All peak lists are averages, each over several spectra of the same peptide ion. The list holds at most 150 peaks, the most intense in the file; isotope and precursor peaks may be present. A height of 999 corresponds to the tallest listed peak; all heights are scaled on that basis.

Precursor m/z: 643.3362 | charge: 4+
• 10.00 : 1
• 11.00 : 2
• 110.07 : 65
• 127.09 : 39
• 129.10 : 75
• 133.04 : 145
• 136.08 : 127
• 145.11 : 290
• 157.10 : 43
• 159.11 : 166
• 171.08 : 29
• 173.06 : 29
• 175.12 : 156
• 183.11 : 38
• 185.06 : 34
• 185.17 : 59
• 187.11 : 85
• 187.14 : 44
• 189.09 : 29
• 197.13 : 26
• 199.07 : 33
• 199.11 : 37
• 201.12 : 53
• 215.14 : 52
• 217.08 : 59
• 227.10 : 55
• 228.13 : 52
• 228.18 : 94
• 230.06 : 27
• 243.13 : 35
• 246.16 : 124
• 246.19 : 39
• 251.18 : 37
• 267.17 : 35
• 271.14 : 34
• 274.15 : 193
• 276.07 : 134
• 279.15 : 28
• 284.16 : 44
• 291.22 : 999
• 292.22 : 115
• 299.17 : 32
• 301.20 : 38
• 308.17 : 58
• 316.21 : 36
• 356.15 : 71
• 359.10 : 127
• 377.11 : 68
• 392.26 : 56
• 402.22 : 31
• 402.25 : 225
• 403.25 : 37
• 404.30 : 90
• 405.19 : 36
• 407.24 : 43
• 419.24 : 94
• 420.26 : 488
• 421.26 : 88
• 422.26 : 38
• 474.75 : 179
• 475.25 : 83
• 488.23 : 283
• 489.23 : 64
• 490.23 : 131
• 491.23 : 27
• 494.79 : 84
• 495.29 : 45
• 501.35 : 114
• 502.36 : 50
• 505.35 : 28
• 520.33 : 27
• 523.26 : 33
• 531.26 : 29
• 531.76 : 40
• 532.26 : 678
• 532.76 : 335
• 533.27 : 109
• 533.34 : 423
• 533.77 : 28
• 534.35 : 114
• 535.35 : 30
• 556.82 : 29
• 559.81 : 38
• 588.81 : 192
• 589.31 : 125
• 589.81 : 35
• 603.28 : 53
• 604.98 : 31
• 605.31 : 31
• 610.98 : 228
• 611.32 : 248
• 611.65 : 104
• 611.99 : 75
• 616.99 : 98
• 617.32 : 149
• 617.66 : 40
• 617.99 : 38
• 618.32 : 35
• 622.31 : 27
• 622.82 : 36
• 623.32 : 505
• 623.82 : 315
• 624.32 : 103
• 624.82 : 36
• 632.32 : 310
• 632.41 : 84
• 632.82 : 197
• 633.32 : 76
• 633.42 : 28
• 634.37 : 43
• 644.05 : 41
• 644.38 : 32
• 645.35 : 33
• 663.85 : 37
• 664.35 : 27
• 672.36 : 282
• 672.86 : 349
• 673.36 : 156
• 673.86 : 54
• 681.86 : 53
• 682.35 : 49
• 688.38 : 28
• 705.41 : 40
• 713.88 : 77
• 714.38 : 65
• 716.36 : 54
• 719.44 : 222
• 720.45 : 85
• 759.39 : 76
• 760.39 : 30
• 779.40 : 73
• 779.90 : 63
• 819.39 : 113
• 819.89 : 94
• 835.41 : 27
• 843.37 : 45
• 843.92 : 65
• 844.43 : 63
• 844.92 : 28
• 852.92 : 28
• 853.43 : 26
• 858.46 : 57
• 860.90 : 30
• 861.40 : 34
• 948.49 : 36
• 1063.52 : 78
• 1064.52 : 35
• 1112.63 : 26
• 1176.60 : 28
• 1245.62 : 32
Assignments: y1 (291.22) | y2 (420.26) | y3 (533.34) | y3++ (267.17) | y4 (632.41) | y5 (719.44) | b1 (274.15) | b3 (490.23) | b6 (948.49) | b6++ (474.75) | b7 (1063.52) | b7++ (532.26) | b8 (1176.60) | b8++ (588.81) | b9++ (632.32) | b10++ (681.86) | b12++ (819.39) | y2-H2O (402.25) | y10-H2O++ (645.35) | b7-H2O++ (523.26) | b9-H2O (1245.62) | b9-H2O++ (623.32) | b10-H2O++ (672.86) | b13-H2O++ (860.90) | a1 (246.16) | int(SV-CO) (159.11) | int(IS-H2O) (183.11) | int(SV) (187.11) | int(TI-CO) (187.14) | int(TD-CO) (189.09) | int(TI-H2O) (197.13) | int(TD-H2O) (199.07) | int(IS) (201.12) | int(TI) (215.14) | int(TD) (217.08) | int(IE) (243.13) | int(C[+57.0215]D) (276.07) | int(C[+57.0215]DT-H2O) (359.10) | int(C[+57.0215]DT) (377.11) | imm C(cam) (133.04) | intact tag (145.11) | y1 13C (292.22) | y2-H2O 13C (403.25) | y2 13C (421.26) | y2 13C2 (422.26) | b6++ 13C (475.25) | b3 13C (491.23) | b7++ 13C (532.76) | b7++ 13C2 (533.27) | b7++ 13C3 (533.77) | y3 13C (534.35) | y3 13C2 (535.35) | b8++ 13C (589.31) | b8++ 13C2 (589.81) | b9-H2O++ 13C (623.82) | b9-H2O++ 13C2 (624.32) | b9-H2O++ 13C3 (624.82) | b9++ 13C (632.82) | b9++ 13C2 (633.32) | y4 13C (633.42) | b10-H2O++ 13C (673.36) | b10-H2O++ 13C2 (673.86) | b10++ 13C (682.35) | y5 13C (720.45) | b12++ 13C (819.89) | b13-H2O++ 13C (861.40) | b7 13C (1064.52)
Call: [+144.1021]-ETDK[+144.1021]ADDISVC[+57.0215]DTISVIEK[+144.1021] (99%)
PTMs: an iTRAQ 4-plex tag on the N-terminus, an iTRAQ 4-plex tag on K4, carbamidomethylation on C11 and an iTRAQ 4-plex tag on K19 | Chemical formula: C100[13C]9H184N25[15N]3O40S | Matched intensity: 65% | Order not fixed by the main ion series: T2-D3, K4-D6, C11-D12, T13-I14

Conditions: This one is from Plasmodium falciparum. Ions fragmented via HCD.